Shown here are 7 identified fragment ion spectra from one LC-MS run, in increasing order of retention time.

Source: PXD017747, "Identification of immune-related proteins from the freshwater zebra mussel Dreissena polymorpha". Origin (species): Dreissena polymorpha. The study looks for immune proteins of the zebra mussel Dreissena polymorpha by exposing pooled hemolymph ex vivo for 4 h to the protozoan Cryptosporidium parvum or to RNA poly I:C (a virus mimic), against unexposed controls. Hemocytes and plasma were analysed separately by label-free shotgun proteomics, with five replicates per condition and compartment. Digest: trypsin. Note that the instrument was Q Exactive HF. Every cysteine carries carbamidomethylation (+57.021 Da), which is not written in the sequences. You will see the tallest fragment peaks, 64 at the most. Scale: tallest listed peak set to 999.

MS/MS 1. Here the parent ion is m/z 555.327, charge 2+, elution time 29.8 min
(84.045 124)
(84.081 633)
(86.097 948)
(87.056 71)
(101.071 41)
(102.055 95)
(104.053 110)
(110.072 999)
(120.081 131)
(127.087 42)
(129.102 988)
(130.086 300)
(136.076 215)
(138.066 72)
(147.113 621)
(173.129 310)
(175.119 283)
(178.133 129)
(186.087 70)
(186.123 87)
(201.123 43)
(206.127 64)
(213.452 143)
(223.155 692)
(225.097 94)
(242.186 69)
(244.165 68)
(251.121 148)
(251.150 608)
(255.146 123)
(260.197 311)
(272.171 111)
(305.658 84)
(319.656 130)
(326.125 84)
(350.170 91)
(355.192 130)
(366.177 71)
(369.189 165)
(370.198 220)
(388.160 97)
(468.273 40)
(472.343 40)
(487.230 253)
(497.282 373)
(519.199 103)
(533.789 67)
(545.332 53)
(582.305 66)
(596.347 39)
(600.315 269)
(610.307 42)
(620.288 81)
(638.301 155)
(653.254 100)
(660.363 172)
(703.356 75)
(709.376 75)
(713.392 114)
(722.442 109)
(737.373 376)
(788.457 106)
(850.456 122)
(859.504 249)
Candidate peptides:
#1 HLHSYVILK [0.99]
Peak assignments:
(84.045 124) <n/a>
(84.081 633) <K-NH3 immonium>
(86.097 948) <L/I immonium>
(87.056 71) <n/a>
(101.071 41) <n/a>
(102.055 95) <n/a>
(104.053 110) <n/a>
(110.072 999) <H immonium>
(120.081 131) <n/a>
(127.087 42) <n/a>
(129.102 988) <y1-H2O>
(130.086 300) <y1-NH3>
(136.076 215) <Y immonium>
(138.066 72) <n/a>
(147.113 621) <y1>
(173.129 310) <n/a>
(175.119 283) <n/a>
(178.133 129) <n/a>
(186.087 70) <n/a>
(186.123 87) <n/a>
(201.123 43) <n/a>
(206.127 64) <n/a>
(213.452 143) <n/a>
(223.155 692) <a2>
(225.097 94) <int HS>
(242.186 69) <y2-H2O>
(244.165 68) <n/a>
(251.121 148) <n/a>
(251.150 608) <b2>
(255.146 123) <n/a>
(260.197 311) <y2>
(272.171 111) <n/a>
(305.658 84) <n/a>
(319.656 130) <b5^2>
(326.125 84) <n/a>
(350.170 91) <int SYV>
(355.192 130) <n/a>
(366.177 71) <n/a>
(369.189 165) <b6^2>
(370.198 220) <b3-H2O>
(388.160 97) <int HSY>
(468.273 40) <n/a>
(472.343 40) <y4>
(487.230 253) <int HSYV>
(497.282 373) <n/a>
(519.199 103) <n/a>
(533.789 67) <n/a>
(545.332 53) <n/a>
(582.305 66) <n/a>
(596.347 39) <n/a>
(600.315 269) <n/a>
(610.307 42) <a5>
(620.288 81) <b5-H2O>
(638.301 155) <b5>
(653.254 100) <n/a>
(660.363 172) <n/a>
(703.356 75) <n/a>
(709.376 75) <a6>
(713.392 114) <n/a>
(722.442 109) <y6>
(737.373 376) <b6>
(788.457 106) <n/a>
(850.456 122) <b7>
(859.504 249) <y7>

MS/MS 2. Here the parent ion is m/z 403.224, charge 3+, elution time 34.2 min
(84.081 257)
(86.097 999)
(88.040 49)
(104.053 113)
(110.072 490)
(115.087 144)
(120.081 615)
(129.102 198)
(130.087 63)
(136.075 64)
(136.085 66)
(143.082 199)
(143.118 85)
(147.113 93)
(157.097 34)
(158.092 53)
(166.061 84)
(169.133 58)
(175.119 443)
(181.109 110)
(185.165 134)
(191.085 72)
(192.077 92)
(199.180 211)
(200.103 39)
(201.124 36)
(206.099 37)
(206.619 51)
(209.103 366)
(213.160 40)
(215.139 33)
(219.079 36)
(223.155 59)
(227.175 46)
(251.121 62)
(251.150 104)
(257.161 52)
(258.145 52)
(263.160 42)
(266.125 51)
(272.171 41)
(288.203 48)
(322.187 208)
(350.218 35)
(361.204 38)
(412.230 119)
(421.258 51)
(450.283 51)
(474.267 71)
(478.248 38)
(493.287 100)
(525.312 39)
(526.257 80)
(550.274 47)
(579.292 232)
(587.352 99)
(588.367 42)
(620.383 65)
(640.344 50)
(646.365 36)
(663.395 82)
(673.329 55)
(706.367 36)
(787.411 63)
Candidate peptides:
#1 AHIVFDLHQK [0.99]
Peak assignments:
(84.081 257) <K-NH3 immonium>
(86.097 999) <L/I immonium>
(88.040 49) <D immonium>
(104.053 113) <n/a>
(110.072 490) <H immonium>
(115.087 144) <n/a>
(120.081 615) <F immonium>
(129.102 198) <y1-H2O>
(130.087 63) <y1-NH3>
(136.075 64) <n/a>
(136.085 66) <n/a>
(143.082 199) <n/a>
(143.118 85) <n/a>
(147.113 93) <y1>
(157.097 34) <n/a>
(158.092 53) <n/a>
(166.061 84) <n/a>
(169.133 58) <n/a>
(175.119 443) <n/a>
(181.109 110) <a2>
(185.165 134) <int IV-CO>
(191.085 72) <n/a>
(192.077 92) <n/a>
(199.180 211) <n/a>
(200.103 39) <n/a>
(201.124 36) <n/a>
(206.099 37) <n/a>
(206.619 51) <y3^2>
(209.103 366) <b2>
(213.160 40) <int IV>
(215.139 33) <n/a>
(219.079 36) <n/a>
(223.155 59) <int HI-CO>
(227.175 46) <n/a>
(251.121 62) <n/a>
(251.150 104) <int HI>
(257.161 52) <y2-H2O>
(258.145 52) <y2-NH3>
(263.160 42) <y4^2>
(266.125 51) <int HQ>
(272.171 41) <n/a>
(288.203 48) <n/a>
(322.187 208) <b3>
(350.218 35) <int HIV>
(361.204 38) <n/a>
(412.230 119) <y3>
(421.258 51) <b4>
(450.283 51) <n/a>
(474.267 71) <n/a>
(478.248 38) <n/a>
(493.287 100) <n/a>
(525.312 39) <y4>
(526.257 80) <n/a>
(550.274 47) <n/a>
(579.292 232) <n/a>
(587.352 99) <n/a>
(588.367 42) <n/a>
(620.383 65) <n/a>
(640.344 50) <y5>
(646.365 36) <n/a>
(663.395 82) <n/a>
(673.329 55) <n/a>
(706.367 36) <n/a>
(787.411 63) <y6>

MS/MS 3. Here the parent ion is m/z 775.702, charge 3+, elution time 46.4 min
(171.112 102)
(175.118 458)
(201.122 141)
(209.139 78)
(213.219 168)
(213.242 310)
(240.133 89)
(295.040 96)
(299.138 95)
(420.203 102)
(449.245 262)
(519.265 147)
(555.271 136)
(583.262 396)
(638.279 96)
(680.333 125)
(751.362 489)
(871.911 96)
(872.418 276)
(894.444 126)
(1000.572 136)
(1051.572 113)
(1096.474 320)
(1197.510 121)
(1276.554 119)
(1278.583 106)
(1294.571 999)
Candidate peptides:
#1 M(ox)AQHVPTLHPTSEELSMGGMR [0.90]
Peak assignments:
(171.112 102) <n/a>
(175.118 458) <y1>
(201.122 141) <int LS>
(209.139 78) <n/a>
(213.219 168) <n/a>
(213.242 310) <n/a>
(240.133 89) <n/a>
(295.040 96) <n/a>
(299.138 95) <n/a>
(420.203 102) <y4>
(449.245 262) <n/a>
(519.265 147) <b5-CH4SO>
(555.271 136) <a5>
(583.262 396) <b5>
(638.279 96) <y6>
(680.333 125) <n/a>
(751.362 489) <y7>
(871.911 96) <y16^2>
(872.418 276) <n/a>
(894.444 126) <b8>
(1000.572 136) <n/a>
(1051.572 113) <n/a>
(1096.474 320) <y10>
(1197.510 121) <y11>
(1276.554 119) <y12-H2O>
(1278.583 106) <n/a>
(1294.571 999) <y12>

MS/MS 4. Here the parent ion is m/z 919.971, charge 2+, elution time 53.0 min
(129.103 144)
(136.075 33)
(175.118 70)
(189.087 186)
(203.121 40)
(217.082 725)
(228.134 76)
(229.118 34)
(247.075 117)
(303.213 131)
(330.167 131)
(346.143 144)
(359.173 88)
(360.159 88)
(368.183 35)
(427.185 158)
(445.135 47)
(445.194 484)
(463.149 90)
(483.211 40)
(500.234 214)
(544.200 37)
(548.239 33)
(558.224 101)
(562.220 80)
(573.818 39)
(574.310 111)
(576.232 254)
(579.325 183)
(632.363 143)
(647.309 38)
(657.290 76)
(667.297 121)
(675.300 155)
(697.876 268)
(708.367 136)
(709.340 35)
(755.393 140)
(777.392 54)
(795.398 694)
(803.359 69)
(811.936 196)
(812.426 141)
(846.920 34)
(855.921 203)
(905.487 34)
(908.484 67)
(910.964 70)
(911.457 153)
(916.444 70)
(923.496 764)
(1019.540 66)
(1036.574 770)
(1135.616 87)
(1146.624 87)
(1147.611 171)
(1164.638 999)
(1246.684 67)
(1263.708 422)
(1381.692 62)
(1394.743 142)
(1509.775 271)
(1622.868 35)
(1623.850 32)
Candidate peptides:
#1 SEIDMVQIKSEFERK [0.99]
Peak assignments:
(129.103 144) <y1-H2O>
(136.075 33) <n/a>
(175.118 70) <n/a>
(189.087 186) <a2>
(203.121 40) <n/a>
(217.082 725) <b2>
(228.134 76) <int VQ>
(229.118 34) <int ID>
(247.075 117) <int DM>
(303.213 131) <y2>
(330.167 131) <b3>
(346.143 144) <int DMV>
(359.173 88) <int MVQ>
(360.159 88) <int IDM>
(368.183 35) <n/a>
(427.185 158) <b4-H2O>
(445.135 47) <n/a>
(445.194 484) <b4>
(463.149 90) <n/a>
(483.211 40) <n/a>
(500.234 214) <n/a>
(544.200 37) <n/a>
(548.239 33) <a5>
(558.224 101) <b5-H2O>
(562.220 80) <n/a>
(573.818 39) <y9-H2O^2>
(574.310 111) <y9-NH3^2>
(576.232 254) <b5>
(579.325 183) <y4>
(632.363 143) <y10^2>
(647.309 38) <a6>
(657.290 76) <b6-H2O>
(667.297 121) <n/a>
(675.300 155) <b6>
(697.876 268) <y11^2>
(708.367 136) <y5>
(709.340 35) <n/a>
(755.393 140) <y12^2>
(777.392 54) <y6-H2O>
(795.398 694) <y6>
(803.359 69) <b7>
(811.936 196) <y13^2>
(812.426 141) <n/a>
(846.920 34) <b14^2>
(855.921 203) <n/a>
(905.487 34) <y7-H2O>
(908.484 67) <n/a>
(910.964 70) <parent-H2O^2>
(911.457 153) <parent-NH3^2>
(916.444 70) <b8>
(923.496 764) <y7>
(1019.540 66) <y8-NH3>
(1036.574 770) <y8>
(1135.616 87) <n/a>
(1146.624 87) <y9-H2O>
(1147.611 171) <y9-NH3>
(1164.638 999) <y9>
(1246.684 67) <y10-NH3>
(1263.708 422) <y10>
(1381.692 62) <n/a>
(1394.743 142) <y11>
(1509.775 271) <y12>
(1622.868 35) <y13>
(1623.850 32) <n/a>

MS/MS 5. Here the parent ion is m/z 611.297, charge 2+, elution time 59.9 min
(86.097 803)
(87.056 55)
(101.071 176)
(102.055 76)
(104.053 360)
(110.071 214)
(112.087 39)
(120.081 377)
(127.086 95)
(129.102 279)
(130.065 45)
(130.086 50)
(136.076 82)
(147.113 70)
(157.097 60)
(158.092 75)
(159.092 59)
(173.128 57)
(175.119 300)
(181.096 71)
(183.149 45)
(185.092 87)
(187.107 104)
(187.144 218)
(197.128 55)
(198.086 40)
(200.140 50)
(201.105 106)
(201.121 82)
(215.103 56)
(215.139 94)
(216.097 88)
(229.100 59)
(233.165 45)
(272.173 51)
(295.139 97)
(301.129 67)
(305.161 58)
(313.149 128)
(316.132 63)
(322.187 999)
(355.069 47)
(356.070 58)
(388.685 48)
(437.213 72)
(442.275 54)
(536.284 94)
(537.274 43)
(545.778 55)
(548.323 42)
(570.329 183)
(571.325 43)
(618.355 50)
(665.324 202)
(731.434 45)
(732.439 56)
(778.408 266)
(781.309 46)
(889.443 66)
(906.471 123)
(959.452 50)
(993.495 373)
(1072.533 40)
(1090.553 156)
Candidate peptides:
#1 MPSQLEVDFR [0.90]
Peak assignments:
(86.097 803) <L/I immonium>
(87.056 55) <n/a>
(101.071 176) <Q immonium>
(102.055 76) <E immonium>
(104.053 360) <M immonium>
(110.071 214) <n/a>
(112.087 39) <R-NH3 immonium>
(120.081 377) <F immonium>
(127.086 95) <n/a>
(129.102 279) <n/a>
(130.065 45) <n/a>
(130.086 50) <n/a>
(136.076 82) <n/a>
(147.113 70) <n/a>
(157.097 60) <int PS-CO>
(158.092 75) <y1-NH3>
(159.092 59) <n/a>
(173.128 57) <n/a>
(175.119 300) <y1>
(181.096 71) <n/a>
(183.149 45) <n/a>
(185.092 87) <int PS>
(187.107 104) <int VD-CO>
(187.144 218) <n/a>
(197.128 55) <n/a>
(198.086 40) <int SQ-H2O>
(200.140 50) <n/a>
(201.105 106) <a2>
(201.121 82) <n/a>
(215.103 56) <int VD>
(215.139 94) <n/a>
(216.097 88) <int SQ>
(229.100 59) <b2>
(233.165 45) <n/a>
(272.173 51) <n/a>
(295.139 97) <int PSQ-H2O>
(301.129 67) <n/a>
(305.161 58) <y2-NH3>
(313.149 128) <int PSQ>
(316.132 63) <b3>
(322.187 999) <y2>
(355.069 47) <n/a>
(356.070 58) <n/a>
(388.685 48) <n/a>
(437.213 72) <y3>
(442.275 54) <n/a>
(536.284 94) <y4>
(537.274 43) <n/a>
(545.778 55) <y9^2>
(548.323 42) <n/a>
(570.329 183) <n/a>
(571.325 43) <n/a>
(618.355 50) <n/a>
(665.324 202) <y5>
(731.434 45) <n/a>
(732.439 56) <n/a>
(778.408 266) <y6>
(781.309 46) <n/a>
(889.443 66) <y7-NH3>
(906.471 123) <y7>
(959.452 50) <n/a>
(993.495 373) <y8>
(1072.533 40) <y9-H2O>
(1090.553 156) <y9>

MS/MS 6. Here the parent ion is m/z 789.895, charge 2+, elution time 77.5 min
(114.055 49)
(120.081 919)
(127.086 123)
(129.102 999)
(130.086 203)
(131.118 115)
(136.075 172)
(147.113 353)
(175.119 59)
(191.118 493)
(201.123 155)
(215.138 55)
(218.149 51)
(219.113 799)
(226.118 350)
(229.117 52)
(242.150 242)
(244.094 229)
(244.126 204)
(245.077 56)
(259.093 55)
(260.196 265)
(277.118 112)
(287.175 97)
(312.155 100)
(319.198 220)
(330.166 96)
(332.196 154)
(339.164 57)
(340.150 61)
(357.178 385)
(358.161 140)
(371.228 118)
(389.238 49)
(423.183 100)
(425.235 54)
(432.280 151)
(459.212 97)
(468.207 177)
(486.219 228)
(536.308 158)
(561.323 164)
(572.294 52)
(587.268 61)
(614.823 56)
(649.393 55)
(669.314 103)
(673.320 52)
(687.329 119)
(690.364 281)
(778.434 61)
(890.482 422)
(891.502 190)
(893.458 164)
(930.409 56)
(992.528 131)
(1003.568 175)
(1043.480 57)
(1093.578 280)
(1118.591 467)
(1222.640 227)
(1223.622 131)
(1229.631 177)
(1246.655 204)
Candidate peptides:
#1 (ac)-ADKETVDELFEIK [0.90]
Peak assignments:
(114.055 49) <b1>
(120.081 919) <F immonium>
(127.086 123) <n/a>
(129.102 999) <y1-H2O>
(130.086 203) <y1-NH3>
(131.118 115) <n/a>
(136.075 172) <n/a>
(147.113 353) <y1>
(175.119 59) <n/a>
(191.118 493) <n/a>
(201.123 155) <n/a>
(215.138 55) <n/a>
(218.149 51) <n/a>
(219.113 799) <n/a>
(226.118 350) <n/a>
(229.117 52) <n/a>
(242.150 242) <n/a>
(244.094 229) <n/a>
(244.126 204) <n/a>
(245.077 56) <n/a>
(259.093 55) <n/a>
(260.196 265) <y2>
(277.118 112) <n/a>
(287.175 97) <n/a>
(312.155 100) <int ETV-H2O>
(319.198 220) <n/a>
(330.166 96) <int ETV>
(332.196 154) <n/a>
(339.164 57) <b3-H2O>
(340.150 61) <b3-NH3>
(357.178 385) <b3>
(358.161 140) <int DEL>
(371.228 118) <y3-H2O>
(389.238 49) <y3>
(423.183 100) <n/a>
(425.235 54) <n/a>
(432.280 151) <n/a>
(459.212 97) <n/a>
(468.207 177) <b4-H2O>
(486.219 228) <b4>
(536.308 158) <y4>
(561.323 164) <n/a>
(572.294 52) <n/a>
(587.268 61) <b5>
(614.823 56) <n/a>
(649.393 55) <y5>
(669.314 103) <b6-NH3>
(673.320 52) <n/a>
(687.329 119) <n/a>
(690.364 281) <n/a>
(778.434 61) <y6>
(890.482 422) <n/a>
(891.502 190) <n/a>
(893.458 164) <y7>
(930.409 56) <b8>
(992.528 131) <y8>
(1003.568 175) <n/a>
(1043.480 57) <b9>
(1093.578 280) <y9>
(1118.591 467) <n/a>
(1222.640 227) <n/a>
(1223.622 131) <n/a>
(1229.631 177) <n/a>
(1246.655 204) <n/a>

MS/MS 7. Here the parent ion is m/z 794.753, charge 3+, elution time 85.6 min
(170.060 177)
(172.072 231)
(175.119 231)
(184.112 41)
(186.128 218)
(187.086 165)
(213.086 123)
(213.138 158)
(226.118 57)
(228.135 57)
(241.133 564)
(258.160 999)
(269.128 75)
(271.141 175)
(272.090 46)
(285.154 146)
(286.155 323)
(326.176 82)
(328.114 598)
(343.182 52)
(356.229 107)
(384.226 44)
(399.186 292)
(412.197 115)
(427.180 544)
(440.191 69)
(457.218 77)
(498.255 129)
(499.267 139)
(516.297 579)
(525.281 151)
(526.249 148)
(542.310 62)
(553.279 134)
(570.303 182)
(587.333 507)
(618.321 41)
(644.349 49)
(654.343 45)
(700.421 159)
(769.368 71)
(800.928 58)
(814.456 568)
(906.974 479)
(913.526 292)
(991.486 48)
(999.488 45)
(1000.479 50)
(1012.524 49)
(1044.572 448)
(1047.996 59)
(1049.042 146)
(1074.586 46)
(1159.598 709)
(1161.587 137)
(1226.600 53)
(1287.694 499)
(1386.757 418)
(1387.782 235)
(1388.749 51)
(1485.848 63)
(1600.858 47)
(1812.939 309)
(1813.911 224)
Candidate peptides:
#1 WVGNIPDDVVKDMVNIAPMLR [0.90]
Peak assignments:
(170.060 177) <n/a>
(172.072 231) <int GN>
(175.119 231) <y1>
(184.112 41) <n/a>
(186.128 218) <n/a>
(187.086 165) <n/a>
(213.086 123) <int PD>
(213.138 158) <n/a>
(226.118 57) <n/a>
(228.135 57) <int NI>
(241.133 564) <n/a>
(258.160 999) <a2>
(269.128 75) <n/a>
(271.141 175) <int VGN>
(272.090 46) <n/a>
(285.154 146) <int GNI>
(286.155 323) <b2>
(326.176 82) <n/a>
(328.114 598) <int PDD>
(343.182 52) <b3>
(356.229 107) <n/a>
(384.226 44) <int VGNI>
(399.186 292) <n/a>
(412.197 115) <n/a>
(427.180 544) <int PDDV>
(440.191 69) <b4-NH3>
(457.218 77) <b4>
(498.255 129) <n/a>
(499.267 139) <y4-NH3>
(516.297 579) <y4>
(525.281 151) <n/a>
(526.249 148) <int PDDVV>
(542.310 62) <a5>
(553.279 134) <b5-NH3>
(570.303 182) <b5>
(587.333 507) <y5>
(618.321 41) <n/a>
(644.349 49) <y11^2>
(654.343 45) <int PDDVVK>
(700.421 159) <y6>
(769.368 71) <n/a>
(800.928 58) <y14^2>
(814.456 568) <y7>
(906.974 479) <y16^2>
(913.526 292) <y8>
(991.486 48) <n/a>
(999.488 45) <n/a>
(1000.479 50) <n/a>
(1012.524 49) <n/a>
(1044.572 448) <y9>
(1047.996 59) <n/a>
(1049.042 146) <y19^2>
(1074.586 46) <n/a>
(1159.598 709) <y10>
(1161.587 137) <n/a>
(1226.600 53) <n/a>
(1287.694 499) <y11>
(1386.757 418) <y12>
(1387.782 235) <n/a>
(1388.749 51) <n/a>
(1485.848 63) <y13>
(1600.858 47) <y14>
(1812.939 309) <y16>
(1813.911 224) <n/a>